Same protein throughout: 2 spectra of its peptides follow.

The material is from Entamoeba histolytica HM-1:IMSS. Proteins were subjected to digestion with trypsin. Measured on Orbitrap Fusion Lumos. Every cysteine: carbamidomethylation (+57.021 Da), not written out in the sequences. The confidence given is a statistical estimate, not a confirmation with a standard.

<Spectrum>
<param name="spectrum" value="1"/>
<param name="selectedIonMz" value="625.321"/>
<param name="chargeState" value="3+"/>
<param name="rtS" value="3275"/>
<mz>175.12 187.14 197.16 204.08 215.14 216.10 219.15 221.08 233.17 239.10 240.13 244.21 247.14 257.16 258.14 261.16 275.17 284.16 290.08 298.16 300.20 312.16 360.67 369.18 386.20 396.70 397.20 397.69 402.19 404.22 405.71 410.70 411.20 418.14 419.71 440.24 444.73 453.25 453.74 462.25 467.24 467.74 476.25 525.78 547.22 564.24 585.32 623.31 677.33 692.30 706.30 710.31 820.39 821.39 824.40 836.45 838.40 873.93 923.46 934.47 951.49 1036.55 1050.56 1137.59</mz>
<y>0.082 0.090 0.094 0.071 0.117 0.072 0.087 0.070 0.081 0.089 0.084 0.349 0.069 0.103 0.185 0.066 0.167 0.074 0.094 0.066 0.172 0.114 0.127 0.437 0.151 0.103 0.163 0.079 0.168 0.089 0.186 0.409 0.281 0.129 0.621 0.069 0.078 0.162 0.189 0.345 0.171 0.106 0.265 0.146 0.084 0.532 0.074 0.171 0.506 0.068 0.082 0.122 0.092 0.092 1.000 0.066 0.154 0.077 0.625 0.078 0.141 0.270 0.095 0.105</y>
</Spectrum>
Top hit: KIEDHNTLVFLCEQK
Match probability: 99%
Peaks accounted for:
- y6, 824.40
- y7, 923.46
- b7++, 419.71
- y4, 564.24
- y5, 677.33
- b6++, 369.18
- b7-H2O++, 410.70
- b7-NH3++, 411.20
- y8, 1036.55
- b8++, 476.25
- y2-NH3, 258.14
- b5, 623.31
- b8-H2O++, 467.24
- y2, 275.17
- b7, 838.40
- y3-H2O, 386.20
- b9++, 525.78
- b8, 951.49
- CEQ internal, 418.14
- b6-NH3++, 360.67
- TL internal, 215.14
- b5++, 312.16
- y9, 1137.59
- y2-H2O, 257.16
- b9, 1050.56
- CE internal, 290.08
- b7-NH3, 821.39
- b7-H2O, 820.39
- TL-CO internal, 187.14
- y3, 404.22
- VF-CO internal, 219.15
- y4-NH3, 547.22
- FL-CO internal, 233.17
- b8-NH3, 934.47
- NT internal, 216.10
- VF internal, 247.14
- FL internal, 261.16

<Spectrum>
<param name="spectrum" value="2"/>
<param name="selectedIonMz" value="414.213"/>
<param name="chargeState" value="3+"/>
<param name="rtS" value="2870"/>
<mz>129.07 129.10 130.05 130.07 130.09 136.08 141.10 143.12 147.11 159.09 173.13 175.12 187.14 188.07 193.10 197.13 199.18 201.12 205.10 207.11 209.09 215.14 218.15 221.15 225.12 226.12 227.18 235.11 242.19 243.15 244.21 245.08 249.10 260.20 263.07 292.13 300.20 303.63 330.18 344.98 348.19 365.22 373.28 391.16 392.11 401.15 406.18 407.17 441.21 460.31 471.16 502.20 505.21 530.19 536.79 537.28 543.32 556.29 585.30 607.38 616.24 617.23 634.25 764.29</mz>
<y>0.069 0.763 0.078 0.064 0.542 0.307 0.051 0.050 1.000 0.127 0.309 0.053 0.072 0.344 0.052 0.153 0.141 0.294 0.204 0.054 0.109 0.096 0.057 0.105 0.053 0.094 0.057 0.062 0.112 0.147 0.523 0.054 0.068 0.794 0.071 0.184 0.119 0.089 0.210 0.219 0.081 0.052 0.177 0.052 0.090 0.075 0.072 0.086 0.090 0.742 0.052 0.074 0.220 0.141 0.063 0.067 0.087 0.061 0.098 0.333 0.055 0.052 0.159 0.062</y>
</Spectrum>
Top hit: NKM[Oxidation]DEFSIIK
Match probability: 99%
Peaks accounted for:
- y1, 147.11
- y2, 260.20
- y1-H2O, 129.10
- y4, 460.31
- y1-NH3, 130.09
- y5, 607.38
- SI-CO internal, 173.13
- SI internal, 201.12
- b4, 505.21
- FSI-H2O internal, 330.18
- y3, 373.28
- b5, 634.25
- b2, 243.15
- II-CO internal, 199.18
- y2-H2O, 242.19
- b2-NH3, 226.12
- b4-CH4SO, 441.21
- M[Oxidation]DE internal, 392.11
- FSI internal, 348.19
- y3++, 187.14
- M[Oxidation]D internal, 263.07
- b6-NH3, 764.29
- FS internal, 235.11
- II internal, 227.18
- b5-H2O, 616.24
- DE internal, 245.08
- FS-CO internal, 207.11
- b5-NH3, 617.23
- b6++, 391.16

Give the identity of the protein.
Ribosomal protein L23A, putative (EHI_182850, C4LV64).

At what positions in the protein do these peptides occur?
NKMDEFSIIK (34-43), KIEDHNTLVFLCEQK (54-68).

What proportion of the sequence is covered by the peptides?
The peptides cover 25 of the 121 residues, i.e. 21%.